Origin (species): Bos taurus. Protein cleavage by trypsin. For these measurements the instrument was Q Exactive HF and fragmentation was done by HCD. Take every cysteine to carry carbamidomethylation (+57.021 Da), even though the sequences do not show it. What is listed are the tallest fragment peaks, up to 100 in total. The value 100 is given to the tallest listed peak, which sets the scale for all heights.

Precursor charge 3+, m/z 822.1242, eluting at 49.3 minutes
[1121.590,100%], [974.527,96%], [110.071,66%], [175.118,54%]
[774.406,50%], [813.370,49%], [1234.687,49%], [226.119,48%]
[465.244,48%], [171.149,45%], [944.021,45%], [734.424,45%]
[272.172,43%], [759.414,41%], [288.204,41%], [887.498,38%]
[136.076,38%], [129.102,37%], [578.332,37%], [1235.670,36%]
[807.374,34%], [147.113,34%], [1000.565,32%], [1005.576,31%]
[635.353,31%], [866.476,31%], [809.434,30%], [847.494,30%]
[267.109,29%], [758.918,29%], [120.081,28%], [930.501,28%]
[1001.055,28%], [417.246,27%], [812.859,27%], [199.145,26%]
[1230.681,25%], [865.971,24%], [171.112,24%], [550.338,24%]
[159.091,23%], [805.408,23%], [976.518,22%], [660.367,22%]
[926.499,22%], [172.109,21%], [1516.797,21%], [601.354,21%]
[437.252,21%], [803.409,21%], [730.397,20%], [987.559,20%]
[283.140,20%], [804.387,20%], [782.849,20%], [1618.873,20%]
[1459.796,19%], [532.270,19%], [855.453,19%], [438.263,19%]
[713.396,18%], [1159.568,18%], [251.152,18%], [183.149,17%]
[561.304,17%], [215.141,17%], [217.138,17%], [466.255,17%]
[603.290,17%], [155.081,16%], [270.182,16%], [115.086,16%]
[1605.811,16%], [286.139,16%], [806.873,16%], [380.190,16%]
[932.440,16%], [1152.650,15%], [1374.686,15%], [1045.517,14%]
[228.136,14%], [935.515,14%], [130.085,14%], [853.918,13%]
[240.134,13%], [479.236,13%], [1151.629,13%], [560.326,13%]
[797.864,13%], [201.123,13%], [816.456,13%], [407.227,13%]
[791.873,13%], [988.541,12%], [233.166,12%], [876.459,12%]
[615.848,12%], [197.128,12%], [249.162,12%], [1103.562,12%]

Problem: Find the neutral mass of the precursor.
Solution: The value is 2463.351 Da, the product of (m/z − 1.00728) and 3.

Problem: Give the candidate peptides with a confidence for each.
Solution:
* VVEHLGVLTGPQLFSLNKDELR (confident)

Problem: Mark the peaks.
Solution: {"1121.590": "y9", "974.527": "y8", "110.071": "immonium H", "175.118": "y1", "774.406": "y6", "1234.687": "y10", "226.119": "internal PQ", "465.244": "b4", "171.149": "a2", "944.021": "y17++", "734.424": "b7", "759.414": "y13++ isotope", "288.204": "y2", "887.498": "y7", "578.332": "b5", "1000.565": "y18++", "1005.576": "b10", "635.353": "b6", "866.476": "y15++ isotope", "809.434": "y14++", "847.494": "b8", "267.109": "internal EH", "758.918": "y13++", "120.081": "immonium F", "417.246": "y3", "199.145": "b2", "1230.681": "b12", "865.971": "y15++", "171.112": "internal LG", "550.338": "a5", "660.367": "y5", "1516.797": "y13", "437.252": "a4", "730.397": "y12++", "987.559": "b10-H2O", "283.140": "internal GPQ", "1459.796": "y12", "532.270": "y4", "251.152": "internal HL", "561.304": "y9++", "215.141": "internal LT", "155.081": "internal GP", "270.182": "internal LGV", "228.136": "internal LN", "935.515": "y17-NH3++", "560.326": "b5-H2O", "201.123": "internal SL", "816.456": "parent-NH3+++", "615.848": "b12++", "197.128": "internal LT-H2O"}

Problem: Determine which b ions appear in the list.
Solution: b2, b4, b5, b6, b7, b8, b10 and b12.

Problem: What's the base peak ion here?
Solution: The ion observed at m/z 1121.590 is y9. It represents the last 9 residues (FSLNKDELR), charge 1+.

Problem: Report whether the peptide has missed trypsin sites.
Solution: 1, on the C-terminal side of K18.